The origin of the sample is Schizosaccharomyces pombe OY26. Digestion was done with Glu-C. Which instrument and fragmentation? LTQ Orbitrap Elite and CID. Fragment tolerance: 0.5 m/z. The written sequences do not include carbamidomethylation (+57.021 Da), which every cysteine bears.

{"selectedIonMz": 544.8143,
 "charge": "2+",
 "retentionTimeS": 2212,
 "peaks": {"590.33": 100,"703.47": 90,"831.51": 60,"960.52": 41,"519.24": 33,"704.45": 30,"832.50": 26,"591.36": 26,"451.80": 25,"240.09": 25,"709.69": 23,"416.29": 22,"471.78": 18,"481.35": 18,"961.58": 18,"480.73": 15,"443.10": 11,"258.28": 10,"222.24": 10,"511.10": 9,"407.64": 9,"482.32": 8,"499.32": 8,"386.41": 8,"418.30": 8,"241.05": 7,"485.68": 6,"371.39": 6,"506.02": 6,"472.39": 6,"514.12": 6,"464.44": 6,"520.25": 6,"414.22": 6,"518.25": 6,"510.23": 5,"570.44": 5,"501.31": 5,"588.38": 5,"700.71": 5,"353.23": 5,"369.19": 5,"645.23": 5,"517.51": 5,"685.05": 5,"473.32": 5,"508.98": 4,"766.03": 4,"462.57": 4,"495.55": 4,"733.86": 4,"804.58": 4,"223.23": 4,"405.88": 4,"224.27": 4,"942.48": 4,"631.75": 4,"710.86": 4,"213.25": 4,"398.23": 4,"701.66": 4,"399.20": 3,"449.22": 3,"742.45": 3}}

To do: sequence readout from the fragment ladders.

Precursor at m/z 544.8143 and 2+, hence neutral mass 1087.614 Da.

y series from the C-terminal end, starting value H2O + H+ (19.018):
y ion 418.30: +399.28 = an unread stretch
y ion 519.24: +100.94 = T
y ion 590.33: +71.09 = A
y ion 703.47: +113.14 = L/I
y ion 831.51: +128.04 = K/Q
y ion 960.52: +129.01 = E
From the final y ion to the whole peptide (MH+): 128.10 = K/Q

Reading the b ions from the N-terminus, with a proton (1.007) as the start:
b2 258.28: +257.27 = a mass that would fit A + W, or C(+57.02) + P, or E + K/Q, or R + T
b3 386.41: +128.13 = K/Q
b4 499.32: +112.91 = L/I
b5 570.44: +71.12 = A

Combined: (K/Q)E(K/Q)LAT[gap 399.28]. These steps give only the mass of each gap. I and L are not distinguished.

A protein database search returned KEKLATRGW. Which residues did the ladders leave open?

399.28 = RGW (calculated 399.202)
Its calculated mass is 1087.614 Da, and the precursor gives 1087.614.

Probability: 99%
Fragment annotation: 418.30 is y3, 519.24 is y4, 590.33 is y5, 703.47 is y6, 831.51 is y7, 416.29 is y7(2+), 960.52 is y8, 480.73 is y8(2+), 258.28 is b2, 386.41 is b3, 499.32 is b4, 570.44 is b5, 443.10 is b8(2+), 501.31 is y4-H2O, 942.48 is y8-H2O, 471.78 is y8-H2O(2+), 240.09 is b2-H2O, 369.19 is b3-NH3, 481.35 is b4-H2O, 520.25 is y4 M+1, 591.36 is y5 M+1, 704.45 is y6 M+1, 832.50 is y7 M+1, 961.58 is y8 M+1